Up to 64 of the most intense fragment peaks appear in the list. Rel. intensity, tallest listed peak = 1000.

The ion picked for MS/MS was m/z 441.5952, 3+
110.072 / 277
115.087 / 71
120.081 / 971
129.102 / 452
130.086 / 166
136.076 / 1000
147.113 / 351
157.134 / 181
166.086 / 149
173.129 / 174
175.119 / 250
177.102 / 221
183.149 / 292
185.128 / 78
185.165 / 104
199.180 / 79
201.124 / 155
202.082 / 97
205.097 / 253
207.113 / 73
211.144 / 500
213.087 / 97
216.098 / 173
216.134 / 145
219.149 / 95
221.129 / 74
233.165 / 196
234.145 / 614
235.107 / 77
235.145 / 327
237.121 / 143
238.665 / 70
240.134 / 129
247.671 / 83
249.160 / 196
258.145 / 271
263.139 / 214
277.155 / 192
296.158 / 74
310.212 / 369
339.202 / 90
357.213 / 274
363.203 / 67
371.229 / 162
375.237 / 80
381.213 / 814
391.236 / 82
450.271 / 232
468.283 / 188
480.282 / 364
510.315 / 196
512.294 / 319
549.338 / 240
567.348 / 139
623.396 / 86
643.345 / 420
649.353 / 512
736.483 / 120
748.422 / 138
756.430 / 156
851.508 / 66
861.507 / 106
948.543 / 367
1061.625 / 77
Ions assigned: 147.113: y_1+ +K | 234.145: y_2+ +S | 381.213: y_3+ +F | 480.282: y_4+ +V | 643.345: y_5+ +Y | 756.430: y_6+ +L | 258.145: b_2+ +EK | 468.283: b_4+ +PL | 567.348: b_5+ +V | 129.102: y_1-H2O+ | 130.086: y_1-NH3+ | 216.134: y_2-H2O+ | 363.203: y_3-H2O+ | 240.134: b_2-H2O+ | 450.271: b_4-H2O+ | 549.338: b_5-H2O+ | 183.149: int PL-CO | 207.113: int FS-CO | 211.144: int PL | 235.107: int FS | 235.145: int YV-CO | 249.160: int LY-CO | 263.139: int YV | 277.155: int LY | 310.212: int PLV | 120.081: Imm-F | 136.076: Imm-Y
Possible sequences:
1. EKPLVLYVFSK - 0.99
Mods: none
Elemental formula: C65H103N13O16
Calculated monoisotopic mass: 1321.7646 Da
Error: -0.6 ppm
Residues the ladder does not order: E1-K2, P3-L4

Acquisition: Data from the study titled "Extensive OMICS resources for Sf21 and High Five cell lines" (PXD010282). The study covers Spodoptera frugiperda and Trichoplusia ni. The sample: strain: Sf21; material: cells; extract: tryptic peptides, high pH reversed-phase prefractionated; method: MaxQuant Andromeda peak list, HCD FTMS. Protease for the digest: trypsin. The peak lists were processed by MaxQuant, which moves fragments of known charge to their 1+ m/z.